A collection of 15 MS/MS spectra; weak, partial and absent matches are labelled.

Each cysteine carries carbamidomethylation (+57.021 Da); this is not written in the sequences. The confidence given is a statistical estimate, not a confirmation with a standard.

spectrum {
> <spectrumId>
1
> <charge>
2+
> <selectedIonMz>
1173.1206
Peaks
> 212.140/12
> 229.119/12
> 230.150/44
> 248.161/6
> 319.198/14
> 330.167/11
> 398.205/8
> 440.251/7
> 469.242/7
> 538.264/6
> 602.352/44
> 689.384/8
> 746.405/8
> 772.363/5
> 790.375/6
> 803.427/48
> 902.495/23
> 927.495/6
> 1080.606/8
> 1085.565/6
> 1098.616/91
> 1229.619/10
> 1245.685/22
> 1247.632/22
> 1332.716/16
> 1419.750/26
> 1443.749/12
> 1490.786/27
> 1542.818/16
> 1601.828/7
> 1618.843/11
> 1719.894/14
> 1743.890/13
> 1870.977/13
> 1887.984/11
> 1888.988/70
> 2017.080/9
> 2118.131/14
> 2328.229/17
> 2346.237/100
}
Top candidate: VETKPATQASSFPVVGGSPSVATK (99%)
PTMs: none
Matched intensity: 68%
Species: Saccharomyces cerevisiae
Order taken from the database: V1-E2, P5-A6, P13-V14, P19-V21, T23-K24
Fragment assignments:
229.12  b2
230.15  y2-H2O
248.16  y2
319.20  y3
330.17  b3
398.21  internal PATQ
440.25  b4-H2O
469.24  internal PATQA
602.35  y6
689.38  y7
746.41  y8
803.43  y9
902.50  y10
1080.61  y12-H2O
1098.62  y12
1229.62  b12-H2O
1245.69  y13
1247.63  b12
1332.72  y14
1419.75  y15
1443.75  b14
1490.79  y16
1542.82  b15
1601.83  y17-NH3
1618.84  y17
1719.89  y18
1743.89  b18
1887.98  y20

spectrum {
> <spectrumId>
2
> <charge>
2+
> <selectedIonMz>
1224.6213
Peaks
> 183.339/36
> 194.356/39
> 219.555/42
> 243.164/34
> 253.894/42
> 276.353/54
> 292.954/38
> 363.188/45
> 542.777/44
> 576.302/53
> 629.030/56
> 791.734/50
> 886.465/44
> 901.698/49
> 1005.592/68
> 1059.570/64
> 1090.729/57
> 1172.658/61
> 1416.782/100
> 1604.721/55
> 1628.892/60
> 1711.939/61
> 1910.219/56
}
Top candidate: IDM[Oxidation]GDGTNLVMILAGELLNVSEK (55%)
Fragment assignments:
363.19  y3
576.30  y5
1059.57  y10
1172.66  y11
1416.78  y13

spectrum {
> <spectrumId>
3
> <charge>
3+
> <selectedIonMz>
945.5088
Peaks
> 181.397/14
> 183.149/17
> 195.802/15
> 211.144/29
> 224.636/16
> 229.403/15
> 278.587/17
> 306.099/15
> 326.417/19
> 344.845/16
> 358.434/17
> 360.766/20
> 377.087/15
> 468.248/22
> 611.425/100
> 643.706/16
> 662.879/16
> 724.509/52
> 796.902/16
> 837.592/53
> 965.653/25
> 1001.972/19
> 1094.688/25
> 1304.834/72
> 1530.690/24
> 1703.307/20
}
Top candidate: DSLVSNPHEIYGSMPLEQLIPIILR (90%)
PTMs: none
Matched intensity: 61%
Species: Saccharomyces cerevisiae
Order taken from the database: D1-M14, P15-L16, P21-R25
Fragment assignments:
183.15  internal PL-CO
211.14  internal PL
468.25  internal PLEQ
611.43  y5
724.51  y6
837.59  y7
965.65  y8
1094.69  y9
1304.83  y11
1530.69  b14

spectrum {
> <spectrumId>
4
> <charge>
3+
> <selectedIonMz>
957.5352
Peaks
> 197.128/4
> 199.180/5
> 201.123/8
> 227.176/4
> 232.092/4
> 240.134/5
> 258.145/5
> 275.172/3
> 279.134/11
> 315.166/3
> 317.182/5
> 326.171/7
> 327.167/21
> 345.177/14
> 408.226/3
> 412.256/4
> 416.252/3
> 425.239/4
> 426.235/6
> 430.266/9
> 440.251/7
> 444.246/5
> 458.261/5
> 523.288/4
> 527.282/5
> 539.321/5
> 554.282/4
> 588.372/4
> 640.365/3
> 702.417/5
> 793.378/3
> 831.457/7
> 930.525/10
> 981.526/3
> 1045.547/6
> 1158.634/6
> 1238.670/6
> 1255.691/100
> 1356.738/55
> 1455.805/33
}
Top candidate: no confident match

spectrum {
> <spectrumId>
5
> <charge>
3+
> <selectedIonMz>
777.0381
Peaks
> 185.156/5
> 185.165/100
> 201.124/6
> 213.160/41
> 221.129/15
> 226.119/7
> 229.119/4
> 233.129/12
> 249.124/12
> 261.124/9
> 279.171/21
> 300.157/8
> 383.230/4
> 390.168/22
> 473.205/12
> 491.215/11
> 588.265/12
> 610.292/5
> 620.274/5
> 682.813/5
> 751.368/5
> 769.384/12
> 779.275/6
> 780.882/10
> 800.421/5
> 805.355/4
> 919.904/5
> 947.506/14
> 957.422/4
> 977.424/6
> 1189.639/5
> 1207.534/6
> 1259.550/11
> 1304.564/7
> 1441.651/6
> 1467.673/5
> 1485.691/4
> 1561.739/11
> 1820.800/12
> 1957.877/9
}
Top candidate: not identified

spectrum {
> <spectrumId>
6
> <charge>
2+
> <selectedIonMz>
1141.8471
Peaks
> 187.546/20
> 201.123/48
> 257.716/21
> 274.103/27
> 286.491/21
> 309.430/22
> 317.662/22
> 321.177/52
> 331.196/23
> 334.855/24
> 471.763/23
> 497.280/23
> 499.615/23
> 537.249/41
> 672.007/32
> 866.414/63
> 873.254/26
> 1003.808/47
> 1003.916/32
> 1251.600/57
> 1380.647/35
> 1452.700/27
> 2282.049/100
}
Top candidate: no reliable match

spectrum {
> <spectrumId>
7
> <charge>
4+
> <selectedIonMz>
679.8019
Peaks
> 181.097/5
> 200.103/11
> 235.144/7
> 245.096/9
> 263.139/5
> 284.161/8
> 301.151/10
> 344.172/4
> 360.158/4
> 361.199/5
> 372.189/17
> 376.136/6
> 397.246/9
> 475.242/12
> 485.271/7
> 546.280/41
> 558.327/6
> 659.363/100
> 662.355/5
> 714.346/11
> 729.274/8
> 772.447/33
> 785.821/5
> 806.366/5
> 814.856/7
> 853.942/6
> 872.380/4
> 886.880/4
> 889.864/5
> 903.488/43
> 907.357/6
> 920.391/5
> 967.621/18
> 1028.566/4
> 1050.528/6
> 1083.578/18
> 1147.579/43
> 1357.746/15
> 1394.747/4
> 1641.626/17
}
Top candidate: no confident match

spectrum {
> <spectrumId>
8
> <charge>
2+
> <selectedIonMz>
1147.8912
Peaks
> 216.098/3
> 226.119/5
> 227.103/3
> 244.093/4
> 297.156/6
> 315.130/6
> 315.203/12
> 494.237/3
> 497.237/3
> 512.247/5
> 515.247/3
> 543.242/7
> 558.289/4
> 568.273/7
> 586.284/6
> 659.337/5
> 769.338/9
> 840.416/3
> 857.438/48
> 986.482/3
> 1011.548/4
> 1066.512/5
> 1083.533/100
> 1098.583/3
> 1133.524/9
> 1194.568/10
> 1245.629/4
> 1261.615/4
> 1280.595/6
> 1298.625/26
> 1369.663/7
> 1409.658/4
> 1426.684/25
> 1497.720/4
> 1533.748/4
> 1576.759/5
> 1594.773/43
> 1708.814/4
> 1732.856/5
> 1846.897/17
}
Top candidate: no reliable match

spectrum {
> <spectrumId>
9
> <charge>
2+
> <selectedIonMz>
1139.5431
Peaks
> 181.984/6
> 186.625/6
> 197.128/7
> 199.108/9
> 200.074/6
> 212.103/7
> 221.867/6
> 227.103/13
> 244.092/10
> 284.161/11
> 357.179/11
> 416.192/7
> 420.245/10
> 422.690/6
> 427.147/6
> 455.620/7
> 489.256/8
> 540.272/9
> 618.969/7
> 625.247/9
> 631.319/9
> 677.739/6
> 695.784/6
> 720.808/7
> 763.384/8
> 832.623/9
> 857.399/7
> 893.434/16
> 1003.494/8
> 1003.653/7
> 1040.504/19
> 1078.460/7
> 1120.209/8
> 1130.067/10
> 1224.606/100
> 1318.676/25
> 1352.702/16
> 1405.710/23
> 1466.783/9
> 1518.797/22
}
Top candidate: DAEEDSLLSGEDLTLDDISLK (60%)
Fragment assignments:
427.15  b4-H2O
631.32  y11++
1318.68  y12
1405.71  y13
1518.80  y14

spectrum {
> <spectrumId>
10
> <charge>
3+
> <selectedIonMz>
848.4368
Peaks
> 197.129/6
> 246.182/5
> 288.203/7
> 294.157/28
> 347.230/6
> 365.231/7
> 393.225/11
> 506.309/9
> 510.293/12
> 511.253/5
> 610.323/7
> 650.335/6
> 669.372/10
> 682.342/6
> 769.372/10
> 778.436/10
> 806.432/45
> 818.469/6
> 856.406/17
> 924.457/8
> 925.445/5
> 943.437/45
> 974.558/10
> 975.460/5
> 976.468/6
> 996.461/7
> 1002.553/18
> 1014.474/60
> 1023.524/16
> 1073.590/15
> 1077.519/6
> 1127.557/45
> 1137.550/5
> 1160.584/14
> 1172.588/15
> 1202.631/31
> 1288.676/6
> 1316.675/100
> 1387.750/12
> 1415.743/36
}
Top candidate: none found

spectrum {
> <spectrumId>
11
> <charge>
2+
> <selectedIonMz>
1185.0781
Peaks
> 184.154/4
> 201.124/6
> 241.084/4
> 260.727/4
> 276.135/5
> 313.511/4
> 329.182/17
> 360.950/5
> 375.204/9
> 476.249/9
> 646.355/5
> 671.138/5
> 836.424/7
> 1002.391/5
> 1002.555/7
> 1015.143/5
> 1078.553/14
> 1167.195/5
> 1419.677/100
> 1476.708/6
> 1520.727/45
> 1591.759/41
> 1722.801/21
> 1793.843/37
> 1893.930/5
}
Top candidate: no peptide assigned

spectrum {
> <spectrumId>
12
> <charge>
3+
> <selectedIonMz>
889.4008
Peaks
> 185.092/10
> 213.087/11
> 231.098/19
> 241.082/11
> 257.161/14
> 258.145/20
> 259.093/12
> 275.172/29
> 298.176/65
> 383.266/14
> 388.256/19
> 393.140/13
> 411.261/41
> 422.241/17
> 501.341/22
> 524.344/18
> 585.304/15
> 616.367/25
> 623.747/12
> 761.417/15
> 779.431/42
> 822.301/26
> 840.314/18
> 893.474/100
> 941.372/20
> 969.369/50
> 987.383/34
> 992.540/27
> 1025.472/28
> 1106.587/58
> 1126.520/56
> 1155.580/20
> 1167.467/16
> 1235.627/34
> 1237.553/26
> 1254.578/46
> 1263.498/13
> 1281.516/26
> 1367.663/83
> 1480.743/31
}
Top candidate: unassigned

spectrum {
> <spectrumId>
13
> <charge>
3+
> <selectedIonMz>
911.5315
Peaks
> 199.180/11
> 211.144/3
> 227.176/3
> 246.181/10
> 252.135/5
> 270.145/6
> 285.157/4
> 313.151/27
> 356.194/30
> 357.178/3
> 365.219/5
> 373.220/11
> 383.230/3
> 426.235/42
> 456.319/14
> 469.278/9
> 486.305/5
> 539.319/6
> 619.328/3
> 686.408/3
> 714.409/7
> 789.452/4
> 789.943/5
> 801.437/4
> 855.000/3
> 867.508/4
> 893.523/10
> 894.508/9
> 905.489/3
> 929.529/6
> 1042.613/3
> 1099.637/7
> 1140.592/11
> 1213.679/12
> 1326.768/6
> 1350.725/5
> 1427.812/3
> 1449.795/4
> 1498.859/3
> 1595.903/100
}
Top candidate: unassigned

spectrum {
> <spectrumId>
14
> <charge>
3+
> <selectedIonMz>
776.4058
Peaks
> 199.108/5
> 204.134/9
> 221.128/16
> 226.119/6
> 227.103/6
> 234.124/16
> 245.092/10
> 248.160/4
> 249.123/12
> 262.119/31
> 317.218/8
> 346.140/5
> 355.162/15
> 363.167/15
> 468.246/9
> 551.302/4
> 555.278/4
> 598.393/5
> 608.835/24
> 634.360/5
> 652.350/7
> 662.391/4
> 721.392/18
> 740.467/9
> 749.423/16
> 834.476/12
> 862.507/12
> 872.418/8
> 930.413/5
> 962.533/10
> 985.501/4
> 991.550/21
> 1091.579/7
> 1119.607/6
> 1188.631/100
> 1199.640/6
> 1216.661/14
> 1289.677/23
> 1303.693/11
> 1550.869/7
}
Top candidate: no reliable match

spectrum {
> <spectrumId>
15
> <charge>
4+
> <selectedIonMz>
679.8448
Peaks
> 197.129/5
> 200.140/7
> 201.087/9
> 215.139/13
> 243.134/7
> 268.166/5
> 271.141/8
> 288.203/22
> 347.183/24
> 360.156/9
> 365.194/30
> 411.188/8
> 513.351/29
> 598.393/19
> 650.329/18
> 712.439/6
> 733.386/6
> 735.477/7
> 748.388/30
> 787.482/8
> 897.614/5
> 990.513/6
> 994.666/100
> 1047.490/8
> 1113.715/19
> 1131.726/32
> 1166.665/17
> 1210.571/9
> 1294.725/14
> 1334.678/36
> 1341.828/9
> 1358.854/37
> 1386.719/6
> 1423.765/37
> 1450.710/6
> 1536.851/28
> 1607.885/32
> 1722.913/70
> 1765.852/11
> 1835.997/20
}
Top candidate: unidentified

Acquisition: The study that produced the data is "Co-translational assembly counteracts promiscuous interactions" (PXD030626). Species of origin: Saccharomyces cerevisiae. The proteins had been digested by trypsin. Spectra were acquired on Orbitrap Fusion Lumos. Note that fragments of known charge are reported as if singly charged.